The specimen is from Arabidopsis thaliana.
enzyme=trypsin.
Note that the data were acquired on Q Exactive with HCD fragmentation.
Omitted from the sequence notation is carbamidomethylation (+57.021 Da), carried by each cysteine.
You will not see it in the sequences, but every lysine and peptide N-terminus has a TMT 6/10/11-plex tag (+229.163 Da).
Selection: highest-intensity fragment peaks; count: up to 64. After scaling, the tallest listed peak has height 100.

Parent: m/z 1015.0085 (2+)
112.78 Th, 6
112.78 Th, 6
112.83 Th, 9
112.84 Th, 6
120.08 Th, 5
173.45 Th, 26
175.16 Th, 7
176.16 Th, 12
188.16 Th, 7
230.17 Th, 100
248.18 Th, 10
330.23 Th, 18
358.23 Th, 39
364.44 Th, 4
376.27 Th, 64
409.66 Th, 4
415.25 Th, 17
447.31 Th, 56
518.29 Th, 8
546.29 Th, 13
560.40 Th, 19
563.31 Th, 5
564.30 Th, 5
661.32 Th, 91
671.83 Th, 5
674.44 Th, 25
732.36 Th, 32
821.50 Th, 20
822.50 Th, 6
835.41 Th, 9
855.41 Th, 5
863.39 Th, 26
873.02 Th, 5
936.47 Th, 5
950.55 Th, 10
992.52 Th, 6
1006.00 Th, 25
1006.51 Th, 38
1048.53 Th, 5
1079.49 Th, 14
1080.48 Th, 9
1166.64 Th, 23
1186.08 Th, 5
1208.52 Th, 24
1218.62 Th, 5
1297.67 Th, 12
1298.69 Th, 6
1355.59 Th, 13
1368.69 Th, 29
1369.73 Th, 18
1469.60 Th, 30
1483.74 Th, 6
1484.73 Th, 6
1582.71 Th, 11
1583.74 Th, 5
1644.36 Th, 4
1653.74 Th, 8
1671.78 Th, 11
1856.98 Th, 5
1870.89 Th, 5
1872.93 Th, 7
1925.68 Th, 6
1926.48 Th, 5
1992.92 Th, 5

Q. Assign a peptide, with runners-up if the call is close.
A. QGMDAMSEEFNIAK (confidence 0.99)

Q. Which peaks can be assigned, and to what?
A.
imm(F) 120.08
intact tag 230.17
a1 330.23
b1 358.23
y1 376.27
b2 415.25
y2 447.31
a3 518.29
b3 546.29
y3 560.40
b4 661.32
y4 674.44
b5 732.36
y5 821.50
b6 863.39
y6 950.55
p-H2O(2+) 1006.00
p-NH3(2+) 1006.51
y8 1166.64
b9 1208.52
y9 1297.67
b10 1355.59
y10 1368.69
b11 1469.60
y11 1483.74
y11 13C 1484.73
b12 1582.71
b13 1653.74
y13 1671.78

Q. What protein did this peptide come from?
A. Phosphomethylpyrimidine synthase, chloroplastic (THIC, O82392), residues 604 to 617 (other genes whose proteins hold it: 3).